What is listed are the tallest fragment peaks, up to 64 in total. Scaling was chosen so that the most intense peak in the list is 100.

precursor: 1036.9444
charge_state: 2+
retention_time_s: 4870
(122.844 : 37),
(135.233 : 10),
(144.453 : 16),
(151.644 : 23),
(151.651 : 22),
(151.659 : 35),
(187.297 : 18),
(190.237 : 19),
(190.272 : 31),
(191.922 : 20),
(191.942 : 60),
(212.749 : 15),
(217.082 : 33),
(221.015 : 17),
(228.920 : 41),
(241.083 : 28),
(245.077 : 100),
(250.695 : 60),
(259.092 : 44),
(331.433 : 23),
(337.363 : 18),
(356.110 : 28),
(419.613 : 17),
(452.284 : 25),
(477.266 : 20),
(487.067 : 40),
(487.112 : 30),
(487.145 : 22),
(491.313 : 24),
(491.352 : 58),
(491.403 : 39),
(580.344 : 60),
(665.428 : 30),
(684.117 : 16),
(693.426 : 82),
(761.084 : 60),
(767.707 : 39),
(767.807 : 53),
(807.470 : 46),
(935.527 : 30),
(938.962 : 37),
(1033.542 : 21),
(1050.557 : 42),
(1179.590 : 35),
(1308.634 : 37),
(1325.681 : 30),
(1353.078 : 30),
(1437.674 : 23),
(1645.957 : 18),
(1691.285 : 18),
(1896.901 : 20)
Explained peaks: 452.284: b1+; 580.344: b2+; 693.426: b3+; 807.470: b4+; 935.527: b5+; 1050.557: b6+; 1179.590: b7+; 1308.634: b8+; 1437.674: b9+; 245.077: y2-H2O+; 1033.542: b6-NH3+; 665.428: a3+
Candidates:
1. (tmtpro)-FQINQDEEEEEDED - very high, 99%
Mods: a TMTpro tag on the N-terminus
Calculated mass: 2071.8667 Da
Precursor error: +3.7 ppm
Explained intensity: 31%
Bonds covered: 9 of 13
Organism: Mus musculus
Neutral mass: 2071.874 Da
Specificity: one end was not made by the enzyme
Order taken from the database: E10-D14

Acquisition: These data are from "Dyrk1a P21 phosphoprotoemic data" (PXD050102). Species of origin: Mus musculus. Experimental condition: material: whole brain; time: postnatal day 21; extract: phosphopeptide immunoaffinity enrichment. Proteolytic enzyme: trypsin. Spectra were acquired by HCD fragmentation; the instrument was Orbitrap Fusion.